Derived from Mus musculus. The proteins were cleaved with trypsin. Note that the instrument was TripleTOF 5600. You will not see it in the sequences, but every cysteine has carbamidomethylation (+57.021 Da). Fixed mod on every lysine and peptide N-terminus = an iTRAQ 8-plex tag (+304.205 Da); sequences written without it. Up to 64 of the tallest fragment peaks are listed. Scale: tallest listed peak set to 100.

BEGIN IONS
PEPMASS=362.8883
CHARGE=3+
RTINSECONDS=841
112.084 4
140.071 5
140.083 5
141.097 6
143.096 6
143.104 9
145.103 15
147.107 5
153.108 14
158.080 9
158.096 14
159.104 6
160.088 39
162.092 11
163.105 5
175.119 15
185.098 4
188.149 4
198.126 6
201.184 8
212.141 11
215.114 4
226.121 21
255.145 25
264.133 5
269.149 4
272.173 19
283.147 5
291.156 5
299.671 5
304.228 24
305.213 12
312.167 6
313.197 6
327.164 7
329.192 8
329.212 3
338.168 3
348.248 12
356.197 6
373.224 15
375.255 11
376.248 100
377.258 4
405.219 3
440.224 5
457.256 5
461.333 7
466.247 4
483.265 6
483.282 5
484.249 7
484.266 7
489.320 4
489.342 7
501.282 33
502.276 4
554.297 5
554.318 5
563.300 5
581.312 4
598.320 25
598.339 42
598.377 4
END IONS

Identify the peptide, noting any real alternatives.
ALPQTPR - 0.99

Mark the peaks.
158.096 y1-NH3; 175.119 y1; 198.126 internal-PQ-CO; 226.121 internal-PQ; 255.145 y2-NH3; 272.173 y2; 291.156 y5-NH3^2; 299.671 y5^2; 305.213 intact tag; 348.248 a1; 356.197 y3-NH3; 373.224 y3; 376.248 b1; 461.333 a2; 483.265 y4-H2O; 484.249 y4-NH3; 489.342 b2; 501.282 y4; 581.312 y5-NH3; 598.339 y5

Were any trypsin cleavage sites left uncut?
Zero.

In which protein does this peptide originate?
Serine/arginine repetitive matrix protein 2 (Srrm2, Q8BTI8), residues 1444 to 1450.

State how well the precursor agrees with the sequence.
Computed m/z 362.8906, giving -6.4 ppm error.

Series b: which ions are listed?
b1 and b2.